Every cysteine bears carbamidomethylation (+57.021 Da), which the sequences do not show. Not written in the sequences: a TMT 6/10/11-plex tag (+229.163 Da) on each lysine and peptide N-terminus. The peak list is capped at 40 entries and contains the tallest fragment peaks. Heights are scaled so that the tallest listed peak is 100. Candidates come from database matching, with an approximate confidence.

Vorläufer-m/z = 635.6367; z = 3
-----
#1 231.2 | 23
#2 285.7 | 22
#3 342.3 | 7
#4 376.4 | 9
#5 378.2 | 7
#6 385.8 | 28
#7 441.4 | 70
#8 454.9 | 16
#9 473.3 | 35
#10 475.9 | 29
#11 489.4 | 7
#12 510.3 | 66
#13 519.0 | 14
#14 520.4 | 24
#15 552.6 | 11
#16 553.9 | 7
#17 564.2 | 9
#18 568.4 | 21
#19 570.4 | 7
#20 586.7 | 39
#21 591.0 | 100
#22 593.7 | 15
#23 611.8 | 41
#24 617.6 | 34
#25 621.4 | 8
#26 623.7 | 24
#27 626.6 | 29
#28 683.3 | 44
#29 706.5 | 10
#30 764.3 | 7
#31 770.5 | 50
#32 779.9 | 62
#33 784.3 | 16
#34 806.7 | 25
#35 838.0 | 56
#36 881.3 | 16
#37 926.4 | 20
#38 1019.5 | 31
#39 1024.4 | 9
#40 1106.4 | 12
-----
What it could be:
* GSVPLSSS(ph)PPATHFPD (prob. 90%)
* GSVPLSS(ph)SPPATHFPD (prob. 10%)
The doubt is over which residue is modified.
Calculated mass: 1903.8920 Da
Error: -2.0 ppm
Protein: DNA topoisomerase 2-alpha (TOP2A, P11388)
Cleavage: one end was not made by the enzyme
Order taken from the database: G1-V3, S7-S8, P10-H13, P15-D16
Interpreted peaks (top candidate):
- y2, 231.2
- b4++, 285.7
- b5++, 342.3
- y3, 378.2
- b6++, 385.8
- y8++, 441.4
- b3, 473.3
- y9-H3PO4++, 475.9
- y10++, 568.4
- b4, 570.4
- y11++, 611.8
- b5, 683.3
- b13++, 764.3
- b6, 770.5
- y7, 784.3
- b14++, 838.0
- y8, 881.3
- b8-H3PO4, 926.4
- b8, 1024.4

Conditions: The sample analysed here came from Homo sapiens. Sample conditions: strain: HEK293T; material: cells; extract: phosphopeptide enrichment (Fe-NTA); fraction: 5. Proteolytic enzyme: trypsin. For these measurements the instrument was Orbitrap Fusion Lumos and fragmentation was done by CID. MS2 resolution: low (0.5 m/z tolerance).